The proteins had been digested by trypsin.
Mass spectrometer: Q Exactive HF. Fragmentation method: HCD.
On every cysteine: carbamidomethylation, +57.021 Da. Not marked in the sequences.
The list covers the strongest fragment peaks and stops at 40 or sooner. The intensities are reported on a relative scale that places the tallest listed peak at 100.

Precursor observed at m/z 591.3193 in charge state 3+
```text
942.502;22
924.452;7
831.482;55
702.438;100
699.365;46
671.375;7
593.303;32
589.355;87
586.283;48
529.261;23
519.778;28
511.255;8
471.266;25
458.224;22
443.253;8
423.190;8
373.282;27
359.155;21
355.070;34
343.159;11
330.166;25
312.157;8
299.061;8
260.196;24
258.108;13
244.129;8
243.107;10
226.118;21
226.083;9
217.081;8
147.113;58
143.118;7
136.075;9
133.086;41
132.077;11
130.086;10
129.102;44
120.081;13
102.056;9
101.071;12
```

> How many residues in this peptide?
Number of residues: 16.

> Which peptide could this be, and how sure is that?
1. DKDVAGLNQELSELLK, confident, 99%

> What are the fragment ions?
101.071 -> imm. Q, 102.056 -> imm. E, 129.102 -> y1-H2O, 130.086 -> y1-NH3, 147.113 -> y1, 217.081 -> int SE, 226.118 -> b2-H2O, 243.107 -> int NQ, 244.129 -> b2, 258.108 -> int QE, 260.196 -> y2, 312.157 -> int ELS-H2O, 330.166 -> int ELS, 343.159 -> int DVAG, 359.155 -> b3, 373.282 -> y3, 443.253 -> int LSEL, 458.224 -> b4, 471.266 -> y8-H2O^2, 511.255 -> b5-H2O, 529.261 -> b5, 586.283 -> b6, 589.355 -> y5, 671.375 -> a7, 699.365 -> b7, 702.438 -> y6, 831.482 -> y7

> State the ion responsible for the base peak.
m/z 702.438 corresponds to y6, i.e. the last 6 residues (LSELLK), charge 1+.